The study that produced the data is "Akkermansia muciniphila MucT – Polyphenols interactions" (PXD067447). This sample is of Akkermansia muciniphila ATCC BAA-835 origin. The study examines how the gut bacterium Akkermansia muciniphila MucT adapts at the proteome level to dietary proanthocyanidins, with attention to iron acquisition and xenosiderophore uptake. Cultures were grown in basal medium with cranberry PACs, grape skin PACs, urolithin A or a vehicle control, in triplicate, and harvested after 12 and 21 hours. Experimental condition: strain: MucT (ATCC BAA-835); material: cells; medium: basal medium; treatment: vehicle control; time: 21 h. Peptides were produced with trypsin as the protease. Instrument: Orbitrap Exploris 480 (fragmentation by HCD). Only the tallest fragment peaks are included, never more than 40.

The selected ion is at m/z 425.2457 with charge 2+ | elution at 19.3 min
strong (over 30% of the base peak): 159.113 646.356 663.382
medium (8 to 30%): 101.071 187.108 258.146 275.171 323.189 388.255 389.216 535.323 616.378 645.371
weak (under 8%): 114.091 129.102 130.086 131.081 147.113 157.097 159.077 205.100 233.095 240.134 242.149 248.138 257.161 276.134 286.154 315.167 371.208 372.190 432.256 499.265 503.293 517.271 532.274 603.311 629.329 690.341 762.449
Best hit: SVQFLQK [very high]
Mods: none
Elemental formula: C39H64N10O11
Precursor mass error: +1.5 ppm
Explained intensity: 76%
Backbone bonds with an ion: 6 of 6
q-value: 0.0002
Protein match: Thioredoxin domain-containing protein (Amuc_1635, B2UM11)
Observed mass: 848.477 Da
Ions assigned: 101.071 -> imm(Q), 129.102 -> y1-H2O, 130.086 -> y1-NH3, 147.113 -> y1, 159.113 -> a2, 187.108 -> b2, 242.149 -> int. LQ, 248.138 -> int. QF-CO, 257.161 -> y2-H2O, 258.146 -> y2-NH3, 275.171 -> y2, 276.134 -> int. QF, 315.167 -> b3, 388.255 -> y3, 389.216 -> int. QFL, 535.323 -> y4, 646.356 -> y5-NH3, 663.382 -> y5, 762.449 -> y6